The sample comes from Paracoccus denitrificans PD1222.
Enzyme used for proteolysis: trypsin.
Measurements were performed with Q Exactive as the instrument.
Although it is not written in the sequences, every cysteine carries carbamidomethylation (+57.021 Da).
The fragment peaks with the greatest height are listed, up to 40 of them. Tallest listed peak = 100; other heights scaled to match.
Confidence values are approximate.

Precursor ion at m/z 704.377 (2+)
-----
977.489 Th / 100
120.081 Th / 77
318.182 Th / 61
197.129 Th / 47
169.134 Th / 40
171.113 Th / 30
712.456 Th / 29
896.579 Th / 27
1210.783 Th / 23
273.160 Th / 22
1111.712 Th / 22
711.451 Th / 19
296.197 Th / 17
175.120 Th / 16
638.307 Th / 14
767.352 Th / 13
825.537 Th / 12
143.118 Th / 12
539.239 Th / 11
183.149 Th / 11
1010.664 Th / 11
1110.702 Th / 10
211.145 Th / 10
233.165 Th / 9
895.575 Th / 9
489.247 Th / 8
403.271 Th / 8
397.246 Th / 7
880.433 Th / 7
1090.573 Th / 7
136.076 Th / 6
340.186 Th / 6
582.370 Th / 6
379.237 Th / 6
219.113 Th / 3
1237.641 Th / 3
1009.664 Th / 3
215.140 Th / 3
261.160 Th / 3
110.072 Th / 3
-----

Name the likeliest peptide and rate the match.
VAFLPLEVGFCR
Confidence: near certain

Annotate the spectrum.
y1 +R at 175.120, y4 +GFC at 539.239, y5 +V at 638.307, y6 +E at 767.352, y7 +L at 880.433, y8 +P at 977.489, y8++ at 489.247, y9 +L at 1090.573, y10 +F at 1237.641, b2 +VA at 171.113, b3 +F at 318.182, a2 at 143.118, int(LP-CO) at 183.149, int(LP) at 211.145, int(AF) at 219.113, int(FL-CO) at 233.165, int(FL) at 261.160, int(PLE) at 340.186, immonium F at 120.081

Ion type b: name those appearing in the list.
b2 and b3.

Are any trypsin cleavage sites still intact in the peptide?
Missed sites: 0.